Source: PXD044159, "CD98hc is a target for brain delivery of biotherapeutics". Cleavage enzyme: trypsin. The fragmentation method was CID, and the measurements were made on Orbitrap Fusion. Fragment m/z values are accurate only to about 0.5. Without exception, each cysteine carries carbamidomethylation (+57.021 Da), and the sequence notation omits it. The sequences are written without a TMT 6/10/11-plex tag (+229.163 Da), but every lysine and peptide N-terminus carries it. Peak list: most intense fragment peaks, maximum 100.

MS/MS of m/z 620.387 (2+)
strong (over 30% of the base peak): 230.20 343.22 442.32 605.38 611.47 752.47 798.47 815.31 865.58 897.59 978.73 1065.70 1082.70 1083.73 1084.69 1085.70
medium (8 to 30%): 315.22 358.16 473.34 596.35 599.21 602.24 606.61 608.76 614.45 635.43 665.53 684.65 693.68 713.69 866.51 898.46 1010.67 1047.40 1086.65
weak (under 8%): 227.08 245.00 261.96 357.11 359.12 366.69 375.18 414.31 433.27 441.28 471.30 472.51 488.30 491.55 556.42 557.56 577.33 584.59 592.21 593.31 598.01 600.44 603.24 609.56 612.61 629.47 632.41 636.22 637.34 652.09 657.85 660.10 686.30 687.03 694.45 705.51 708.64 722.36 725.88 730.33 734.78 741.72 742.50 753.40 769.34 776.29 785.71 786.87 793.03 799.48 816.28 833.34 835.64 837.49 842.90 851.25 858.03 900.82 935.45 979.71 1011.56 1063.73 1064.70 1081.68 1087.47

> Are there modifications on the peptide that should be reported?
Modifications to report: none.

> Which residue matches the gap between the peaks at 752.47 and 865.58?
Subtraction gives 113.11, which matches the residue mass of leucine or isoleucine (L/I) (113.08).

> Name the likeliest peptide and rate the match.
IVYFILSR (confidence 0.99)

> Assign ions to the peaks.
315.22 (a1) | 343.22 (b1) | 358.16 (y3-NH3) | 359.12 (y3-NH3 iso1) | 375.18 (y3) | 414.31 (a2) | 442.32 (b2) | 471.30 (y4-NH3) | 488.30 (y4) | 577.33 (a3) | 605.38 (b3) | 611.47 (parent-H2O 2+) | 635.43 (y5) | 752.47 (b4) | 753.40 (b4 iso1) | 798.47 (y6) | 799.48 (y6 iso1) | 865.58 (b5) | 866.51 (b5 iso1) | 897.59 (y7) | 898.46 (y7 iso1) | 978.73 (b6) | 979.71 (b6 iso1) | 1065.70 (b7)

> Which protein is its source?
Anoctamin-6 (ANO6, Q4KMQ2), residues 211 to 218.